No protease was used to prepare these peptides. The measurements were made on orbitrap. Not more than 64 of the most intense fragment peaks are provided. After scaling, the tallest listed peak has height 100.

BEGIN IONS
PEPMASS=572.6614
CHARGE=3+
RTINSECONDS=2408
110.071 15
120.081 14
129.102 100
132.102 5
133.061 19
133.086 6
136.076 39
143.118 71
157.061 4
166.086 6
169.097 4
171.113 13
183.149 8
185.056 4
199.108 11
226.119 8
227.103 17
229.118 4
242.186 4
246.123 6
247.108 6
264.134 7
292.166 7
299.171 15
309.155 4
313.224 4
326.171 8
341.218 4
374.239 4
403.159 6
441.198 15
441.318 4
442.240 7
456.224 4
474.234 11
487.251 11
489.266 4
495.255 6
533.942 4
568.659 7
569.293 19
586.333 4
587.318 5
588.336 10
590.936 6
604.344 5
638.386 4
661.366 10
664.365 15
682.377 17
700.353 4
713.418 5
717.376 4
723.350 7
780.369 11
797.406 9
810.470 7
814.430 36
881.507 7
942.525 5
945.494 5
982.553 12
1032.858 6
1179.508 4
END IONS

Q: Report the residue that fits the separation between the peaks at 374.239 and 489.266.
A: The gap is 115.027, which matches aspartate (D), residue mass 115.027.

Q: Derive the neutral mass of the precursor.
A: It comes to 1714.962 Da, via (m/z − 1.00728) × 3.

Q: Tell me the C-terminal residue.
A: Asparagine (N)

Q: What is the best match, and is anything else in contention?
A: GIQYKALKPEVDKLN
Assignment confidence: near certain
Runners-up: none in contention

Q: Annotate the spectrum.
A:
143.118,a2
136.076,imm(Y)
814.430,y7
569.293,internal PEVDK
133.061,y1
682.377,internal PEVDKL
441.198,internal PEVD
299.171,b3
171.113,b2
661.366,b6
588.336,y5
797.406,y7-17
326.171,internal PEV
942.525,y8
717.376,y6
229.118,y2-17
489.266,y4
313.224,internal KAL
374.239,y3
700.353,y6-17
441.318,internal KALK

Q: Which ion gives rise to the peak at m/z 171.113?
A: The ion at m/z 171.113 is b2, corresponding to the first 2 residues (GI), charge 1+.

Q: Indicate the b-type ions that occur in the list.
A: b2, b3 and b6.

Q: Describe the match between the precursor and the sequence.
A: We calculate m/z 572.6612, so the error is +0.3 ppm.